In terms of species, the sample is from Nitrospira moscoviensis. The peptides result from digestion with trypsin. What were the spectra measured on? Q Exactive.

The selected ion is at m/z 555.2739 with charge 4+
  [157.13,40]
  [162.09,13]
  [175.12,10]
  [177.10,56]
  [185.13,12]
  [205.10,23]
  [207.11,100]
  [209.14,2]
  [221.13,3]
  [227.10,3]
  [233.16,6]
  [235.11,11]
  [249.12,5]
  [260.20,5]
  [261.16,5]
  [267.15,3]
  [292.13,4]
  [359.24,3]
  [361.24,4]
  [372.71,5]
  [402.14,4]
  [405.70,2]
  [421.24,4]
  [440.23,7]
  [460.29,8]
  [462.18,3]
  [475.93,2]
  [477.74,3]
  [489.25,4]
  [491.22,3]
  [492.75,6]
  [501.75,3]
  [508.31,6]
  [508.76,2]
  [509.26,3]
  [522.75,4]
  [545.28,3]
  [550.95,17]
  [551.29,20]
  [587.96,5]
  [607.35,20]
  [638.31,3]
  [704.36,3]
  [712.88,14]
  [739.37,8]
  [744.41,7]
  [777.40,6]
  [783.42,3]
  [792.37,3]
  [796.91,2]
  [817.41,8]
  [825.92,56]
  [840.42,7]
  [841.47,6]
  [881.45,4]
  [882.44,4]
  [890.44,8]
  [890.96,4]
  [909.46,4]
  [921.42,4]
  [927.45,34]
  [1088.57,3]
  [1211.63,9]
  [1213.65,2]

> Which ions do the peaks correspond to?
175.12 y1+; 359.24 y3+; 460.29 y4+; 607.35 y5+; 744.41 y6+; 372.71 y6++; 841.47 y7+; 421.24 y7++; 1211.63 y10+; 712.88 y12++; 777.40 y13++; 825.92 y14++; 550.95 y14+++; 890.44 y15++; 235.11 b2+; 292.13 b3+; 817.41 y14-NH3++; 921.42 b16-H2O++; 207.11 a2+; 157.13 int. LA-CO; 177.10 int. FG-CO; 185.13 int. LA; 205.10 int. FG; 221.13 int. FT-CO; 227.10 int. EP; 249.12 int. FT; 440.23 int. PEGR; 551.29 y14+++ isotope

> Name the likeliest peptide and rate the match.
SFGFEPEGRPWSPHFTLAR, near certain, 99%